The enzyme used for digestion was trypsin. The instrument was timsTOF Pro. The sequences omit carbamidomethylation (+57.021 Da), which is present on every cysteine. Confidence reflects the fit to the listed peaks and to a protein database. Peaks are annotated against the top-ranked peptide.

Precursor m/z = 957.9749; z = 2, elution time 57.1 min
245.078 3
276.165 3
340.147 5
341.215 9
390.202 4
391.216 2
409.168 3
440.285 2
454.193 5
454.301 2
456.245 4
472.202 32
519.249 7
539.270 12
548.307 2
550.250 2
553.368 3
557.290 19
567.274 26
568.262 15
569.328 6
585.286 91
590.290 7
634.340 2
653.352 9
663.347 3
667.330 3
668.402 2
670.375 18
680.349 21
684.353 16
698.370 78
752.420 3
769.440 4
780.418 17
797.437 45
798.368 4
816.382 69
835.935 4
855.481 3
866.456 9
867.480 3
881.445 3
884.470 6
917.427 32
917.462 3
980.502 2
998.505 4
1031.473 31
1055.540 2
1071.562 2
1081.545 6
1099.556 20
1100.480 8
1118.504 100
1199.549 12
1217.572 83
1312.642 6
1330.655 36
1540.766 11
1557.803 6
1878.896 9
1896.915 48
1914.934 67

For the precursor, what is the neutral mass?
The value is 1913.935 Da, the product of (m/z − 1.00728) and 2.

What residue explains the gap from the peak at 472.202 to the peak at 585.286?
The gap is 113.084, which matches leucine or isoleucine (L/I), residue mass 113.084.

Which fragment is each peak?
245.08 → b2
276.17 → y2
340.15 → b3-H2O
341.22 → internal INL
440.29 → internal NLIV
454.19 → b4-H2O
454.30 → internal INLI
456.25 → internal DINL
472.20 → b4
519.25 → y4
557.29 → a5
567.27 → b5-H2O
568.26 → b5-NH3
585.29 → b5
590.29 → y5
670.38 → a6
698.37 → b6
769.44 → a7
780.42 → b7-NH3
797.44 → b7
798.37 → y7-H2O
816.38 → y7
835.94 → y15^2
866.46 → b8-H2O
884.47 → b8
917.43 → y8
980.50 → b9-H2O
998.51 → b9
1031.47 → y9
1071.56 → a10
1081.55 → b10-H2O
1099.56 → b10
1118.50 → y10
1217.57 → y11
1312.64 → y12-H2O
1330.66 → y12
1540.77 → y14-NH3
1914.93 → parent

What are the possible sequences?
EDINLIVSNTPEAENTR
How sure: firm, 99%

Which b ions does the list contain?
b2, b4, b5, b6, b7, b8, b9 and b10.

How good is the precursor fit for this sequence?
The calculated value is m/z 957.9738, and the resulting error is +1.1 ppm.